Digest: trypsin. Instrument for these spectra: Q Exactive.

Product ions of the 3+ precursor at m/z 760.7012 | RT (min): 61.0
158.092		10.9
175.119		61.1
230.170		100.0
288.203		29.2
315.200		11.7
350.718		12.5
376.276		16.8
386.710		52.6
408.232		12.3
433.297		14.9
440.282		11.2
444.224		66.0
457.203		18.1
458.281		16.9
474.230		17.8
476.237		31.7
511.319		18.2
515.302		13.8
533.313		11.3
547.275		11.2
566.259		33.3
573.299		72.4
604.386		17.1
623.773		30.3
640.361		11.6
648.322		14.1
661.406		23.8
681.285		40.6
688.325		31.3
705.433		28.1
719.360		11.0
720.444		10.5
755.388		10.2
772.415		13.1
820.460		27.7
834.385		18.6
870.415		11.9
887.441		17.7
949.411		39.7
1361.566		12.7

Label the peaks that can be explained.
{"y1": 376.276, "y2": 604.386, "y3": 705.433, "y4": 820.460, "b5": 772.415, "b5++": 386.710, "b6": 887.441, "b6++": 444.224, "b8++": 566.259, "b9++": 623.773, "b10": 1361.566, "b10++": 681.285, "y9-H2O++": 688.325, "b2-NH3": 440.282, "b3-NH3": 511.319, "b4-NH3": 640.361, "b5-NH3": 755.388, "b6-NH3": 870.415, "cleaved tag": 230.170}

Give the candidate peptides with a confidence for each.
(tmt)-RAAEDDEDDDVDTK(succ)K(tmt) (90%)